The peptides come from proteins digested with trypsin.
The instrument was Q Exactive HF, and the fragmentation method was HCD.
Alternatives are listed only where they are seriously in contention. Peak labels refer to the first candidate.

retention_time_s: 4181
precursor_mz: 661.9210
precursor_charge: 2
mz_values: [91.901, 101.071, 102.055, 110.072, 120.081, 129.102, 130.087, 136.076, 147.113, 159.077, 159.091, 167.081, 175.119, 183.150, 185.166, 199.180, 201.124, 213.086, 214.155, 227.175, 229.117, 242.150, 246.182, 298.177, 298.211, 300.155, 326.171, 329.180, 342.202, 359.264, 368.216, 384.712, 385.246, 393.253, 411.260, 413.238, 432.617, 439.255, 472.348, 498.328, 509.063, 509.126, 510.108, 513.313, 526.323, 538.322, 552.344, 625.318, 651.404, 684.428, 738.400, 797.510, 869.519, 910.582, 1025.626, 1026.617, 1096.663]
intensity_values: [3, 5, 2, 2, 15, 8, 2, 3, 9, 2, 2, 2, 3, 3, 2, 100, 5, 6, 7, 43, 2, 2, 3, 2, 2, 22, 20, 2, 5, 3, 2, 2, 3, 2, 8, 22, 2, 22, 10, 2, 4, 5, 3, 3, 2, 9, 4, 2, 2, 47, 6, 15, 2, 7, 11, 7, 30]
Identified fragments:
  147.113 y1 +K
  246.182 y2 +V
  359.264 y3 +L
  472.348 y4 +L
  684.428 y6 +PD
  797.510 y7 +L
  1025.626 y9 +DI
  513.313 y9²⁺
  1096.663 y10 +A
  227.175 b2 +LI
  298.211 b3 +A
  413.238 b4 +D
  526.323 b5 +I
  129.102 y1-H2O
  130.087 y1-NH3
  199.180 a2
  385.246 a4
  498.328 a5
  201.124 internal DI-CO
  213.086 internal PD
  229.117 internal DI
  300.155 internal IAD
  326.171 internal LPD
  342.202 internal DIL
  439.255 internal DILP
  538.322 internal PDLLV
Candidate sequences: {"LIADILPDLLVK": "secure, 99%"}
Modified residues: none
Formula: C63H111N13O17
Calculated mass: 1321.8221 Da
Error: +4.0 ppm
Matched intensity: 78%
Cleavages seen: 9 of 11
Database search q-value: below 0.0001